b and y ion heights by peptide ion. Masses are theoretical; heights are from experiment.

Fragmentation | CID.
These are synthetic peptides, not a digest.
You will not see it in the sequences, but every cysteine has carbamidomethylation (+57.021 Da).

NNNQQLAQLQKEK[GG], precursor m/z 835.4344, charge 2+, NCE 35
261.156 15 y1
343.136 4 b3
390.198 11 y2
444.251 1 y6^2
471.195 11 b4
518.293 59 y3
599.253 10 b5
600.341 4 y9^2
640.839 1 b11^2
646.352 28 y4
664.370 9 y10^2
705.360 7 b12^2
712.337 15 b6
721.392 24 y11^2
759.436 53 y5
778.413 100 y12^2
783.374 27 b7
887.495 30 y6
911.433 10 b8
958.532 57 y7
1024.517 17 b9
1071.616 31 y8
1152.576 13 b10
1199.674 16 y9
1280.671 12 b11
1327.733 6 y10
1409.713 24 b12
1441.776 1 y11

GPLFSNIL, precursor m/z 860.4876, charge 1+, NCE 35
415.234 5 b4
502.266 5 b5
593.329 10 y5
616.309 10 b6
729.393 100 b7

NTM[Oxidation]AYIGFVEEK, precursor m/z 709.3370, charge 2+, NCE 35
216.098 8 b2
276.155 12 y2
363.133 19 b3
405.198 33 y3
411.224 2 y7^2
434.170 25 b4
492.755 2 y8^2
504.266 41 y4
528.274 2 y9^2
597.234 50 b5
601.792 56 y10^2
651.335 28 y5
652.316 50 y11^2
767.339 9 b7
821.440 100 y7
914.408 15 b8
984.504 87 y8
1013.476 26 b9
1055.541 72 y9
1142.519 9 b10
1202.576 47 y10
1271.561 10 b11

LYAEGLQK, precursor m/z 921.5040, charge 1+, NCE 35
275.171 10 y2
277.155 3 b2
348.192 5 b3
388.255 16 y3
445.277 88 y4
477.234 6 b4
534.256 20 b5
574.320 56 y5
645.357 100 y6
647.340 45 b6
775.398 36 b7
808.420 15 y7

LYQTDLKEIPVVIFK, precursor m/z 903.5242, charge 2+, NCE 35
277.155 3 b2
294.181 18 y2
405.213 10 b3
407.265 28 y3
408.273 7 y7^2
431.737 1 b7^2
472.794 2 y8^2
496.258 1 b8^2
506.334 22 y4
536.842 4 y9^2
552.800 4 b9^2
593.384 7 y10^2
601.327 4 b10^2
605.402 4 y5
621.288 19 b5
650.861 23 b11^2
700.395 40 b12^2
701.421 22 y12^2
702.455 100 y6
734.372 33 b6
756.937 43 b13^2
765.451 47 y13^2
815.539 46 y7
830.471 7 b14^2
846.982 24 y14^2
862.467 25 b7
944.582 90 y8
991.509 30 b8
1072.677 75 y9
1104.594 95 b9
1185.760 51 y10
1201.646 6 b10
1300.715 40 b11
1399.783 48 b12
1401.835 29 y12
1512.867 56 b13
1529.894 2 y13
1659.936 10 b14

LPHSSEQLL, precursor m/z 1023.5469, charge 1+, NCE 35
435.235 1 b4
651.310 4 b6
676.351 2 y6
779.368 13 b7
813.410 100 y7
892.452 38 b8
910.463 5 y8

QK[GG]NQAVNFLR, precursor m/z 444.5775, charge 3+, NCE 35
175.119 7 y1
218.139 1 y3^2
243.127 3 b3^2
275.161 7 y4^2
288.203 7 y2
307.156 3 b4^2
324.695 28 y5^2
342.675 36 b5^2
360.214 3 y6^2
371.204 2 b2
392.209 55 b6^2
424.243 4 y7^2
435.271 52 y3
481.264 3 y8^2
485.247 2 b3
522.765 3 b8^2
549.314 100 y4
579.307 3 b9^2
602.333 4 y9^2
613.305 2 b4
648.383 40 y5
684.342 13 b5
719.420 4 y6
783.411 2 b6

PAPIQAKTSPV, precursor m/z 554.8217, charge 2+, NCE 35
169.097 3 b2
215.139 9 y2
302.171 2 y3
379.234 3 b4
403.219 1 y4
422.250 1 y8^2
470.777 100 y9^2
496.282 2 b10^2
506.295 10 y10^2
507.293 5 b5
531.314 6 y5
578.330 4 b6
602.351 8 y6
706.425 2 b7
730.409 14 y7
807.472 1 b8
843.493 3 y8
894.504 13 b9
940.546 27 y9

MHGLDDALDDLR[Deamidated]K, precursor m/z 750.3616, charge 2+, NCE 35
269.107 63 b2
304.198 4 y2
326.128 15 b3
417.282 13 y3
427.197 1 b8^2
439.212 12 b4
532.309 27 y4
542.224 4 b10^2
554.239 25 b5
598.766 4 b11^2
647.336 15 y5
669.266 32 b6
677.309 5 b12^2
684.841 38 y12^2
740.303 16 b7
760.420 8 y6
831.457 27 y7
853.387 21 b8
946.484 25 y8
968.414 44 b9
1061.511 26 y9
1083.441 40 b10
1174.595 9 y10
1196.525 32 b11
1231.616 100 y11
1353.610 10 b12
1368.675 1 y12

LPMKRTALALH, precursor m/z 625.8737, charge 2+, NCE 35
269.161 10 y2
340.198 8 y3
342.185 2 b3
399.736 2 b7^2
453.282 5 y4
455.285 9 y8^2
456.278 3 b8^2
470.280 3 b4
491.797 11 b9^2
520.805 8 y9^2
524.319 2 y5
548.339 23 b10^2
569.332 41 y10^2
727.428 2 b6
781.468 6 y7
798.465 6 b7
909.563 5 y8
911.549 17 b8
982.587 28 b9
1040.603 5 y9
1095.671 100 b10

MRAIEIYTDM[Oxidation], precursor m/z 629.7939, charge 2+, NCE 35
281.080 17 y2
288.149 2 b2
359.186 1 b3
382.128 33 y3
472.270 19 b4
489.758 1 b8^2
545.191 88 y4
547.271 5 b9^2
564.274 3 y9^2
601.313 24 b5
658.275 16 y5
714.397 100 b6
787.318 11 y6
877.460 65 b7
971.439 3 y8
978.508 25 b8
1093.535 22 b9

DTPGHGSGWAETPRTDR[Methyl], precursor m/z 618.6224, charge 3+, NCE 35
189.135 5 y1
380.209 35 y6^2
480.249 10 y8^2
508.215 10 b5
565.237 15 b6
573.289 5 y9^2
601.799 20 y10^2
645.315 15 y11^2
673.826 100 y12^2
725.329 10 b14^2
742.355 30 y13^2
770.866 45 y14^2
775.853 5 b15^2
819.393 55 y15^2
833.366 20 b16^2
1095.449 5 b11

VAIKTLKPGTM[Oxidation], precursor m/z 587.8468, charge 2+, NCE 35
171.113 1 b2
257.173 1 b5^2
267.101 3 y2
284.197 7 b3
313.715 2 b6^2
324.122 2 y3
377.763 1 b7^2
412.292 12 b4
421.175 66 y4
426.289 2 b8^2
446.252 30 y8^2
454.800 2 b9^2
502.794 29 y9^2
505.324 13 b10^2
513.340 25 b5
538.313 19 y10^2
549.270 23 y5
626.424 24 b6
662.354 33 y6
754.519 20 b7
763.402 100 y7
851.571 2 b8
891.497 30 y8
908.593 3 b9
1004.581 5 y9
1009.640 10 b10